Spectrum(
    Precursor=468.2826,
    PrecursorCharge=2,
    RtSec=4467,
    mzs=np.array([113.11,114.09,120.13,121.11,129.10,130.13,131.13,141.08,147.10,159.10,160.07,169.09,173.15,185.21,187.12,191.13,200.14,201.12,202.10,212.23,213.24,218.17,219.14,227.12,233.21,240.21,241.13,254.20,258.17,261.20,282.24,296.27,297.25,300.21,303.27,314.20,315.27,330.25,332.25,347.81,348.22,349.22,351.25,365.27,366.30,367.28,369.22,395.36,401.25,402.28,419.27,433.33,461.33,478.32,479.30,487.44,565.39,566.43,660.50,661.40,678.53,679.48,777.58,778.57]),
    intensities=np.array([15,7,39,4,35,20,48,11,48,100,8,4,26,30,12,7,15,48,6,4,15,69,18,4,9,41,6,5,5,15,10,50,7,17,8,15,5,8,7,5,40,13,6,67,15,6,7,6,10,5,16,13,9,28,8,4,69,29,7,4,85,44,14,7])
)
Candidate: ASVISLFAK
Confidence: 0.50
Other contenders: ASVLSLFAK (prob. 0.50)
Interpreted peaks for the first candidate:
  147.10 y1
  218.17 y2
  365.27 y3
  478.32 y4
  565.39 y5
  678.53 y6
  777.58 y7
  159.10 b2
  258.17 b3
  129.10 y1-H2O
  200.14 y2-H2O
  201.12 y2-NH3
  348.22 y3-NH3
  461.33 y4-NH3
  660.50 y6-H2O
  141.08 b2-H2O
  131.13 a2
  120.13 imm F
  366.30 y3 13C
  479.30 y4 13C
  566.43 y5 13C
  679.48 y6 13C
  778.57 y7 13C

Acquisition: The enzyme used for digestion was trypsin. Fragmentation was carried out by HCD. Expect fragment mass errors of up to 0.5 m/z.